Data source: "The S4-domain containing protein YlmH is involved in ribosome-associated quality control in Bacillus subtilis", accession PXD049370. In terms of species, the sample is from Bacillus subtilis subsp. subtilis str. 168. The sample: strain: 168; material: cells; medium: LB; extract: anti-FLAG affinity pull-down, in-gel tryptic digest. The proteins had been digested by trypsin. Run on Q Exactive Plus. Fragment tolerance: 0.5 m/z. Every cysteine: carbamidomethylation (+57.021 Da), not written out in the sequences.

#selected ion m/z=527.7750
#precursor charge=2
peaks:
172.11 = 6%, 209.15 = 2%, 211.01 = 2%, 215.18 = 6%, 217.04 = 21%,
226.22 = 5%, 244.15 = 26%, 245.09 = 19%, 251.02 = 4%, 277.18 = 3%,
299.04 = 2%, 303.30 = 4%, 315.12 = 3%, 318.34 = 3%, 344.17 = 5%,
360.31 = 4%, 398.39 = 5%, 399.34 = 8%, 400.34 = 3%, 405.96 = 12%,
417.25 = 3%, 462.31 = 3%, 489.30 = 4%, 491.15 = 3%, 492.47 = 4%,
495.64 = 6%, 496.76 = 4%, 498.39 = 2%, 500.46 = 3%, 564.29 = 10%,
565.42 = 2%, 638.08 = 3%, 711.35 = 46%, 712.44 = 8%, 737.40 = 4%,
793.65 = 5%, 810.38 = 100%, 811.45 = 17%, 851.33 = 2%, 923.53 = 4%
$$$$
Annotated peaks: 417.25 -> y4, 209.15 -> y4++, 564.29 -> y5, 711.35 -> y6, 810.38 -> y7, 405.96 -> y7++, 923.53 -> y8, 462.31 -> y8++, 245.09 -> b2, 344.17 -> b3, 491.15 -> b4, 737.40 -> b6, 851.33 -> b7, 217.04 -> a2, 565.42 -> y5 13C, 712.44 -> y6 13C, 811.45 -> y7 13C
Candidate: MIVFM(ox)VNGK (very strong)
Mods: oxidation on M5
Calculated monoisotopic mass: 1053.5351 Da
Precursor mass error: +0.3 ppm
Backbone bonds with an ion: 7 of 8
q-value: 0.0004
Protein match: Chemotaxis protein CheW (cheW, P39802)
Neutral mass: 1053.535 Da
Residues the ladder does not order: G8-K9